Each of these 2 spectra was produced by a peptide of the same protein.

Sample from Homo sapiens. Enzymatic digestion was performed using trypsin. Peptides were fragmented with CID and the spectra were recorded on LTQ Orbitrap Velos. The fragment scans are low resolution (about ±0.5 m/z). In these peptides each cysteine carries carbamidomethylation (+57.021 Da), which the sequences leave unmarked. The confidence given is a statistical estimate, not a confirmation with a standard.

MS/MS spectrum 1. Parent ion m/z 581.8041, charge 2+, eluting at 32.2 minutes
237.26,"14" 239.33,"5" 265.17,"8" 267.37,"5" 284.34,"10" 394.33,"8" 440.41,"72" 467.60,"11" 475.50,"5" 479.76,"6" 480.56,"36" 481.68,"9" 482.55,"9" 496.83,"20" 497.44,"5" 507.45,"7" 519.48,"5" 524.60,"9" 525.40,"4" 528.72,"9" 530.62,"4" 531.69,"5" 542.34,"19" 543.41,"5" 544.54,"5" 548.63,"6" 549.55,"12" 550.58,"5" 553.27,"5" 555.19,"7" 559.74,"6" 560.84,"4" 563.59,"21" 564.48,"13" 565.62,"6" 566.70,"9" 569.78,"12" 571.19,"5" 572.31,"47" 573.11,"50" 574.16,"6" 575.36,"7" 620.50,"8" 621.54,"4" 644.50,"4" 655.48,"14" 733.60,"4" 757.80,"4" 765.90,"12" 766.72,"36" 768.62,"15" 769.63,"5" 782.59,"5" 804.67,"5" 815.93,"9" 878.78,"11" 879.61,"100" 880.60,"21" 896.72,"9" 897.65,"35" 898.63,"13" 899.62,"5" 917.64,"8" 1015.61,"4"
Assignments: y2 at 267.37, y7 at 782.59, y8 at 879.61, y8++ at 440.41, b3 at 284.34, b9 at 896.72, parent-H2O++ at 573.11, y8 isotope at 880.60
Sequences that fit:
#1 LGLPGDEVDNK(+6.02) 98%

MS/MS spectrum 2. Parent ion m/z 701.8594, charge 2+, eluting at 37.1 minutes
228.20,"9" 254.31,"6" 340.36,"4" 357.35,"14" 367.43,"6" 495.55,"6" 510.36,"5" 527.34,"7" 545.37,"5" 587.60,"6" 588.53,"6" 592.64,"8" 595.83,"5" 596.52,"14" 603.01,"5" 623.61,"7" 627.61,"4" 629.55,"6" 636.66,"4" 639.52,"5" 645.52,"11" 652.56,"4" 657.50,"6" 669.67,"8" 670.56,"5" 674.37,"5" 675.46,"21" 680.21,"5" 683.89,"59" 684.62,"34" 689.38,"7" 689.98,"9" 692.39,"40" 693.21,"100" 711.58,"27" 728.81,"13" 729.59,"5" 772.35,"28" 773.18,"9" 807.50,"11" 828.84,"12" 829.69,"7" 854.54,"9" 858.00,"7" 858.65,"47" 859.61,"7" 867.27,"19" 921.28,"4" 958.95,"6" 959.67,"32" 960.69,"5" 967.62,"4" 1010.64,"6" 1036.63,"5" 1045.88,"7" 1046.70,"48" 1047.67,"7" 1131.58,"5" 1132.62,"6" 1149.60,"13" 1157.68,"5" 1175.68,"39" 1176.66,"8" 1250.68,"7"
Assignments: y2 at 254.31, y3 at 367.43, y4 at 495.55, y5 at 596.52, y6 at 711.58, y7 at 858.65, y8 at 959.67, y9 at 1046.70, y10 at 1175.68, y10++ at 588.53, y11++ at 645.52, b2 at 228.20, b3 at 357.35, b5 at 545.37, b6 at 692.39, b7 at 807.50, b9 at 1036.63, b10 at 1149.60, b11 at 1250.68, y10-H2O at 1157.68, b3-NH3 at 340.36, b5-H2O at 527.34, b6-H2O at 674.37, b6-NH3 at 675.46, b10-H2O at 1131.58, b10-NH3 at 1132.62, parent-H2O++ at 693.21, y7 isotope at 859.61, y8 isotope at 960.69, y9 isotope at 1047.67, y10 isotope at 1176.66
Sequences that fit:
#1 LNESTFDTQITK(+6.02) 99%

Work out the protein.
DNA-dependent protein kinase catalytic subunit (PRKDC, P78527).